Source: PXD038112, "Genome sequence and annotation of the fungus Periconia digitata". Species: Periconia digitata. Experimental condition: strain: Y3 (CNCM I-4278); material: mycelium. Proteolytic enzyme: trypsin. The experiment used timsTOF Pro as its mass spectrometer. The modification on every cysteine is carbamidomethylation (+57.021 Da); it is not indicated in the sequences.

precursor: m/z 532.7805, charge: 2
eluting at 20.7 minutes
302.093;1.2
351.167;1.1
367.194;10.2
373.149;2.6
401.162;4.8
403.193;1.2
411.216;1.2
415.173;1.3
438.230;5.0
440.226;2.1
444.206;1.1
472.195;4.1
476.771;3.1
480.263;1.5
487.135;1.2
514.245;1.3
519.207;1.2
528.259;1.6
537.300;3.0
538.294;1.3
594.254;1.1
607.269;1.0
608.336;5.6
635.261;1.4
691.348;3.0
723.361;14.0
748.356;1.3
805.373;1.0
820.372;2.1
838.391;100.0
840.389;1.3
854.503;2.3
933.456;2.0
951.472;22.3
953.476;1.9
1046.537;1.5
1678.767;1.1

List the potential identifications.
LIDDAVAYGK
ID confidence: 99%

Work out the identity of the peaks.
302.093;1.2 [unassigned]
351.167;1.1 [unassigned]
367.194;10.2 [y3]
373.149;2.6 [unassigned]
401.162;4.8 [int DDAV]
403.193;1.2 [unassigned]
411.216;1.2 [unassigned]
415.173;1.3 [unassigned]
438.230;5.0 [y4]
440.226;2.1 [unassigned]
444.206;1.1 [unassigned]
472.195;4.1 [unassigned]
476.771;3.1 [unassigned]
480.263;1.5 [unassigned]
487.135;1.2 [unassigned]
514.245;1.3 [unassigned]
519.207;1.2 [unassigned]
528.259;1.6 [b5]
537.300;3.0 [y5]
538.294;1.3 [unassigned]
594.254;1.1 [unassigned]
607.269;1.0 [unassigned]
608.336;5.6 [y6]
635.261;1.4 [unassigned]
691.348;3.0 [unassigned]
723.361;14.0 [y7]
748.356;1.3 [unassigned]
805.373;1.0 [unassigned]
820.372;2.1 [y8-H2O]
838.391;100.0 [y8]
840.389;1.3 [unassigned]
854.503;2.3 [unassigned]
933.456;2.0 [y9-H2O]
951.472;22.3 [y9]
953.476;1.9 [unassigned]
1046.537;1.5 [unassigned]
1678.767;1.1 [unassigned]

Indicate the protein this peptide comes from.
Transaldolase (PDIGIT_LOCUS14027, A0A9W4UTG1), residues 52 to 61.